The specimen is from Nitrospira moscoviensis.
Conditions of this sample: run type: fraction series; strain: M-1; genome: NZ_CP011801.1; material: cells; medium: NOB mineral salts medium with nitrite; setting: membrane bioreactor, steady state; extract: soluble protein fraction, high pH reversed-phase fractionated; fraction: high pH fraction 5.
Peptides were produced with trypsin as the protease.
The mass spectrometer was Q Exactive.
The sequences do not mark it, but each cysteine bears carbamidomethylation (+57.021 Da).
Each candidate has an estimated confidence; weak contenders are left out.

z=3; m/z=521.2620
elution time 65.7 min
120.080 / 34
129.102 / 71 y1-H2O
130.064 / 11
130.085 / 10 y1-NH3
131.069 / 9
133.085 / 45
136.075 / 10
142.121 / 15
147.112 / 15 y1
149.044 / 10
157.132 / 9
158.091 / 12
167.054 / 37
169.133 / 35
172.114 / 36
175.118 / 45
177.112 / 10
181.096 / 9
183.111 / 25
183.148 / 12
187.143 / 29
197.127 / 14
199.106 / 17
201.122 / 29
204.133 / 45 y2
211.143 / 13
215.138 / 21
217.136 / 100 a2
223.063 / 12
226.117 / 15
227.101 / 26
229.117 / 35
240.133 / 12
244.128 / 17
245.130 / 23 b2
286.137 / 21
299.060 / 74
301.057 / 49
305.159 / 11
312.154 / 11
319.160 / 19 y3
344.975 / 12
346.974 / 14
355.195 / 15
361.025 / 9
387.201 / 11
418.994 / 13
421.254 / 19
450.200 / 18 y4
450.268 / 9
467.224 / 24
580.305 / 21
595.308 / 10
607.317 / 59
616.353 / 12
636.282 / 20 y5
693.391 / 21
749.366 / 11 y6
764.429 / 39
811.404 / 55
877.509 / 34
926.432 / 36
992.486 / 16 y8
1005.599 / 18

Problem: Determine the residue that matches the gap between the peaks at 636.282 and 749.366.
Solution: The separation is 113.084, consistent with leucine or isoleucine (L/I) at residue mass 113.084.

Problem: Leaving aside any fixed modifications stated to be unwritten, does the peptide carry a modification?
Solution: No, nothing to report.

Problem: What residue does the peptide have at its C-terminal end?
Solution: Lysine (K)

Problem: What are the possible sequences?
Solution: MLEPVDKIWMDGK (high)
Probably mixed in: LDGFGEVFR [z=2] - y1 175.118, b2 229.117, b3 286.137, y3 421.254, y5 607.317, y7 811.404, y8 926.432